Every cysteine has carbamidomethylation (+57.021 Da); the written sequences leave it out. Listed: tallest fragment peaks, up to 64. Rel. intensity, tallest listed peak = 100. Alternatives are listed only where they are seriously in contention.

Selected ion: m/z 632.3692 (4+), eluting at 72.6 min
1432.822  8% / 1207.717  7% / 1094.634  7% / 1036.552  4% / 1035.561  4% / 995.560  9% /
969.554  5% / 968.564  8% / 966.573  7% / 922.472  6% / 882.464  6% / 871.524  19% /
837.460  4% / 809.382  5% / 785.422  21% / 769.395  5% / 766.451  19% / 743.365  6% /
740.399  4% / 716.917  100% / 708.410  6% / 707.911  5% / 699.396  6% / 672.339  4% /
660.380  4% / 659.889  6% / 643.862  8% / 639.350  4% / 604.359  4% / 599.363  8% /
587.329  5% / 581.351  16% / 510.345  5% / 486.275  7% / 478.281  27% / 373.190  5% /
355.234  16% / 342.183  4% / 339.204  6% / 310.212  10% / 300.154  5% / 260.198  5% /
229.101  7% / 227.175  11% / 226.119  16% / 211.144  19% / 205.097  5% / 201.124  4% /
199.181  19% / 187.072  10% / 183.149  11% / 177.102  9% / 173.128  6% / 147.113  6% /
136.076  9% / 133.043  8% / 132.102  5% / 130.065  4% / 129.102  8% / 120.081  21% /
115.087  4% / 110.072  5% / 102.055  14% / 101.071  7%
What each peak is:
101.07 imm(Q)
102.06 imm(E)
110.07 imm(H)
132.10 y1
183.15 int(PL-CO)
187.07 int(GE)
199.18 a2
211.14 int(PL)
226.12 int(PQ)
227.18 b2
260.20 y2
300.15 int(LGE)
310.21 int(PLV)
339.20 int(PQL)
355.23 b3
373.19 int(IQM)
478.28 y12^3+
486.28 b4
581.35 y15^3+
599.36 b5
639.35 b6-NH3
659.89 y11-NH3^2+
707.91 y12-H2O^2+
708.41 y12-NH3^2+
716.92 y12^2+
766.45 y13^2+
785.42 b7
871.52 y15^2+
882.46 b8
995.56 b9
1094.63 b10
1432.82 b13
Match: LIQMLGEPLVPQLQ[+0.9840]DKVHLLKL (low); or LIQMLGEPLVPQ[+0.9840]LQDKVHLLKL (very low)
Too few site-determining ions to place the modification firmly.
Protein: SUMO-interacting motif-containing protein 1 (SIMC1, Q8NDZ2)
Protein positions: 829-850
Observed mass: 2525.448 Da

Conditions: The origin of the sample is Homo sapiens. Sample details: strain: Jurkat; extract: K-GG peptide immunoprecipitation; method: SILAC triple labelling (light/medium/heavy), basic reversed-phase fractionation; fraction: basic reversed-phase fraction 1. Fragmentation | HCD.